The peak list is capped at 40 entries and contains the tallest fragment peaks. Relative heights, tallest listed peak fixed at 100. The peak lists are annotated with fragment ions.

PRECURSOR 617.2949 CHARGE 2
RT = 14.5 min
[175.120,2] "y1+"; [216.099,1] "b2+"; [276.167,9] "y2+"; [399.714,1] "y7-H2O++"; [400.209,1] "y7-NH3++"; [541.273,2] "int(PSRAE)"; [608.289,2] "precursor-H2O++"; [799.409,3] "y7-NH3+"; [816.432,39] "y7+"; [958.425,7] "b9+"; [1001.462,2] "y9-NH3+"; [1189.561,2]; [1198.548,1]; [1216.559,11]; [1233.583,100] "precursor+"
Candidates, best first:
1. NTSDPSRAETR 0.90
PTMs: none
Formula: C47H80N18O21
Monoisotopic mass: 1232.5745 Da
Mass error: +0.6 ppm
Intensity explained: 92%
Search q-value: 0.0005
Protein match: Nuclear receptor coactivator 2 (NCOA2, Q15596)
Neutral mass: 1232.575 Da
Stretches of unproven order: N1-T2, S3-D4, P5-E9

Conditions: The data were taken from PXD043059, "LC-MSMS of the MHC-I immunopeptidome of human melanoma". In terms of species, the sample is from Homo sapiens. Conditions of this sample: extract: MHC class I immunoprecipitated peptides. No protease digestion was performed before the peptides were measured. Instrument = orbitrap.